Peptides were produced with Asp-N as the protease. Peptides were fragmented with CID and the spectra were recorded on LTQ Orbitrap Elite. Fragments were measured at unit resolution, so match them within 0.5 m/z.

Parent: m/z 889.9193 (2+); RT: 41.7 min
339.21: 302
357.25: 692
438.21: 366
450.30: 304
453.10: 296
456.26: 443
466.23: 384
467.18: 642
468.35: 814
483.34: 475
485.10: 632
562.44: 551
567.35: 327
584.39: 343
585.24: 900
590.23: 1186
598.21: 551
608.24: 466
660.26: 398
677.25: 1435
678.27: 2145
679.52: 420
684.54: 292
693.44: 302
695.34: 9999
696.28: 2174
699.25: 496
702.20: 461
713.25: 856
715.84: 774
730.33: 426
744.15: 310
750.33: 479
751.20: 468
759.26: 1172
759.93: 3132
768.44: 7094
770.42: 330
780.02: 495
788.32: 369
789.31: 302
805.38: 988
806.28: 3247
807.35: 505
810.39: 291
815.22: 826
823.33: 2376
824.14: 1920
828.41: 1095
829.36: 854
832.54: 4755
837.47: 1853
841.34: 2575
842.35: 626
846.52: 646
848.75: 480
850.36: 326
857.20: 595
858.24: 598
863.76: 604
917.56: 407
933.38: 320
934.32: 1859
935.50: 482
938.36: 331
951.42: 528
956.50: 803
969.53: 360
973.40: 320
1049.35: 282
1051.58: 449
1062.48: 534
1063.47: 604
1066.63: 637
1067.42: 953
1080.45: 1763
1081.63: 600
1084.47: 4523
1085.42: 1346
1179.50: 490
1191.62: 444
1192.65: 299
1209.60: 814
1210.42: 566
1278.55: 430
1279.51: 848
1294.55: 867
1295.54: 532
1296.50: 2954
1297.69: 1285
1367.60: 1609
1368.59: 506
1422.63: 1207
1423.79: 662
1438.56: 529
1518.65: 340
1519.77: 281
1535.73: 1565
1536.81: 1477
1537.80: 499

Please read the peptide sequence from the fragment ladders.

Given a precursor m/z of 889.9193 and a charge of 2+, the neutral mass equals 1777.824 Da.

y series, C-terminal residue first, counted from water plus a proton (19.018):
y? 357.25: +338.23 = an open gap
y? 485.10: +127.85 = K/Q
y? 598.21: +113.11 = L/I
y? 695.34: +97.13 = P
y? 823.33: +127.99 = K/Q
y? 951.42: +128.09 = K/Q
y? 1080.45: +129.03 = E
y? 1209.60: +129.15 = E
y? 1296.50: +86.90 = S
y? 1367.60: +71.10 = A
y? 1438.56: +70.96 = A
y? 1535.73: +97.17 = P
Interval from the last y ion to the full peptide (MH+): 243.10 = possibly D + K/Q, or E + N, or G + W, or R + S (order not shown)

The b series goes from the N-terminus, and its starting value is a proton (1.007):
b? 483.34: +482.33 = an open gap
b? 699.25: +215.91 = possibly D + T, or E + S (order not shown)
b? 828.41: +129.16 = E
b? 956.50: +128.09 = K/Q
b? 1084.47: +127.97 = K/Q
b? 1294.55: +210.08 = possibly L/I + P (order not shown)
b? 1422.63: +128.08 = K/Q
Going from the last b ion to the whole peptide (MH+ minus water): 338.19 = an open gap

What the steps support is [243.10 Da]PAASEE(K/Q)(K/Q)PL(K/Q)[338.23 Da]; they leave the rest open. L is written for L/I.

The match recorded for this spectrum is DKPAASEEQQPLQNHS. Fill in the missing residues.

DK weighs 243.122, for the gap of 243.10.
NHS weighs 338.134, for the gap of 338.23.
The whole peptide comes to 1777.823 Da, against 1777.824 measured.

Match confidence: near certain
Peak labels: 695.34: y6+, 768.44: y14++, 832.54: y15++, 1084.47: b10+, 806.28: y7-NH3+, 1296.50: y11+, 823.33: y7+, 696.28: y6+ 13C, 678.27: y6-NH3+, 934.32: y8-NH3+, 837.47: b15++, 1080.45: y9+, 1367.60: y12+, 1535.73: y14+, 1536.81: y14+ 13C, 677.25: y6-H2O+, 1085.42: b10+ 13C, 1297.69: y11+ 13C, 1422.63: b13+, 828.41: b8+, 805.38: y7-H2O+, 1067.42: b10-NH3+, 1294.55: b12+, 1279.51: y11-NH3+, 1209.60: y10+, 956.50: b9+, 357.25: y3+, 1423.79: b13+ 13C, 485.10: y4+, 1063.47: y9-NH3+, 1081.63: y9+ 13C, 1210.42: y10+ 13C, 598.21: y5+, 1062.48: y9-H2O+, 1295.54: b12+ 13C, 1438.56: y13+, 951.42: y8+, 1368.59: y12+ 13C, 807.35: y7-NH3+ 13C, 699.25: b7+, 935.50: y8-NH3+ 13C, 483.34: b5+, 1278.55: y11-H2O+, 466.23: b5-NH3+, 938.36: b9-H2O+, 933.38: y8-H2O+, 339.21: y3-H2O+, 810.39: b8-H2O+